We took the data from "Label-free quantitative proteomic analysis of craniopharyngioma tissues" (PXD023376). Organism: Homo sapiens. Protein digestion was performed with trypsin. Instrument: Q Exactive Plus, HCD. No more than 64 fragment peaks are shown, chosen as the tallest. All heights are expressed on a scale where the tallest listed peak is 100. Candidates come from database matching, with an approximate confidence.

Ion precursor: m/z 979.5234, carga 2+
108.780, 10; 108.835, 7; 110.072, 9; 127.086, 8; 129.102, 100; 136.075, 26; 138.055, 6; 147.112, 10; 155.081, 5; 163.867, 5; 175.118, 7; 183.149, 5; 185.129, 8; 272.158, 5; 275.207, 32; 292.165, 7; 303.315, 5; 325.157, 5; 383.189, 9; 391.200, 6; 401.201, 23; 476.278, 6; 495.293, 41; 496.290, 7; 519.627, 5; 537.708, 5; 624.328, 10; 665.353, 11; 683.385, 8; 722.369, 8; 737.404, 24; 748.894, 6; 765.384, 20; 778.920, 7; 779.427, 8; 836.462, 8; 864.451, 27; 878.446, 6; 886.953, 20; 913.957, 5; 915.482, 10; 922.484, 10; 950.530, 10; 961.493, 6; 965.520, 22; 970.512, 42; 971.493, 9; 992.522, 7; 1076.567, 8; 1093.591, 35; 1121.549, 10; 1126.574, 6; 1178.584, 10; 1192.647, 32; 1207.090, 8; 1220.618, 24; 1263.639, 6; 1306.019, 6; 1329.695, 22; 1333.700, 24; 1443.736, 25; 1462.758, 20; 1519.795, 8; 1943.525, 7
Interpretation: LASELNHVQEVLEGYKK isolated at M+1
Posterior probability: 0.90
Other contenders: none found
Mods: none
Formula: C87H141N23O28
Intensity explained: 80%
Cleavages seen: 16 of 16
Observed mass: 1957.032 Da (M+1 peak)
Order not fixed by the main ion series: none
Ions assigned:
mz,ion
110.07,Imm-H
129.10,y1-H2O
136.08,Imm-Y
147.11,y1
185.13,b2
272.16,b3
275.21,y2
292.17,int YK
383.19,b4-H2O
401.20,b4
495.29,y4
624.33,y5
665.35,y11++
722.37,y12++
737.40,y6
765.38,b7
778.92,y13++
779.43,y13++ 13C
836.46,a8
864.45,b8
878.45,y15-NH3++
886.95,y15++
913.96,y16-NH3++
922.48,y16++
965.52,y8
970.51,precursor-NH3++
992.52,b9
1076.57,y9-NH3
1093.59,y9
1121.55,b10
1192.65,y10
1220.62,b11
1329.70,y11
1333.70,b12
1443.74,y12
1462.76,b13
1519.80,b14